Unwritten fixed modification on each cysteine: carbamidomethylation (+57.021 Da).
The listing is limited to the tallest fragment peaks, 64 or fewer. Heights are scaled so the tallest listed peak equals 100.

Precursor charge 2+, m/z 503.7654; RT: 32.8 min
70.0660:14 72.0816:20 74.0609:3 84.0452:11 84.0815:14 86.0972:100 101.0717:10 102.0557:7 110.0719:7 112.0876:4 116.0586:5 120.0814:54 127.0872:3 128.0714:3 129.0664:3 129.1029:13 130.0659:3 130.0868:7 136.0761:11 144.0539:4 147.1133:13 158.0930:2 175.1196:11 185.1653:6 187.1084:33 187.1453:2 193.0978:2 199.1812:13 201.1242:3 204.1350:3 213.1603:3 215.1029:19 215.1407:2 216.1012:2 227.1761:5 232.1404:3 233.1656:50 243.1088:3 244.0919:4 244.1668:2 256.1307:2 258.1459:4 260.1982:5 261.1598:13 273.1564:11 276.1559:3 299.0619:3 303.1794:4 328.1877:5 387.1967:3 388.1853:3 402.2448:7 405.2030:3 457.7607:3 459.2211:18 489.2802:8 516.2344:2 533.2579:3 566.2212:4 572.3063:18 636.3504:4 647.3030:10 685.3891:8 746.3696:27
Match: FIVNQEEK (near certain)
Calculated monoisotopic mass: 1005.5131 Da
Bonds covered: 6 of 7
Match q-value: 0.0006
Protein match: Rho GTPase-activating protein 15 (ARHGAP15, Q53QZ3)
Observed mass: 1005.516 Da
Residues the ladder does not order: F1-I2
Fragment ions: 72.0816 immonium V, 84.0452 immonium E-H2O, 84.0815 immonium K-NH3, 86.0972 immonium L/I, 101.0717 immonium Q, 102.0557 immonium E, 120.0814 immonium F, 129.1029 y1-H2O, 130.0868 y1-NH3, 147.1133 y1, 185.1653 internal-IV-CO, 213.1603 internal-IV, 233.1656 a2, 243.1088 internal-NQ, 258.1459 y2-H2O, 261.1598 b2, 276.1559 y2, 405.2030 y3, 516.2344 y4-NH3, 533.2579 y4, 647.3030 y5, 746.3696 y6

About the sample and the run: Species of origin: Homo sapiens. Sample details: time: 7 h; method: label-free. Proteins were digested with trypsin. Tandem mass spectra were obtained by HCD.